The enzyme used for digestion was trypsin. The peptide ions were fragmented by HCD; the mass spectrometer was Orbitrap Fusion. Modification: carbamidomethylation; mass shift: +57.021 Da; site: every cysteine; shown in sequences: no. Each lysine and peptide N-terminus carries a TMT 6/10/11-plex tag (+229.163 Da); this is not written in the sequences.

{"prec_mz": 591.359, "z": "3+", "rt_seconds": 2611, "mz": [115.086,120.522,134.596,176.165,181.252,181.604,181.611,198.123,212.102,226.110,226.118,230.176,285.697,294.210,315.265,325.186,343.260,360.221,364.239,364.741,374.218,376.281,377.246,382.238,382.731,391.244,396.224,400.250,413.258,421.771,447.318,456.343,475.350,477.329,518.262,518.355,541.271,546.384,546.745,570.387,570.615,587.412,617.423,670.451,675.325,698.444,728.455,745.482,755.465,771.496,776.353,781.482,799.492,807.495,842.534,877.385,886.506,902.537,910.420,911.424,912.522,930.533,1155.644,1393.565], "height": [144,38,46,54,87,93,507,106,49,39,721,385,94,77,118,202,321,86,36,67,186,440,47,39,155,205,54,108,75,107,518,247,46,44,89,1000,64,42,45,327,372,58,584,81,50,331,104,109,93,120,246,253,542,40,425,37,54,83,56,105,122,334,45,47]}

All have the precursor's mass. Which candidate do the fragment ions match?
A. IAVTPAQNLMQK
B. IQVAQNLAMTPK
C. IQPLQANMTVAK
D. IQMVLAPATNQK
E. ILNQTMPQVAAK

Option E: ILNQTMPQVAAK.

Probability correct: 0.99
Peak identities: 198.123 internal-PQ-CO, 226.118 internal-PQ, 315.265 a1, 343.260 b1, 376.281 y1, 413.258 y6-NH3++, 421.771 y6++, 447.318 y2, 456.343 b2, 518.355 y3, 570.387 b3, 617.423 y4, 670.451 a4, 698.444 b4, 728.455 y5-NH3, 745.482 y5, 771.496 a5, 781.482 b5-H2O, 799.492 b5, 842.534 y6, 902.537 a6, 912.522 b6-H2O, 930.533 b6, 1155.644 b8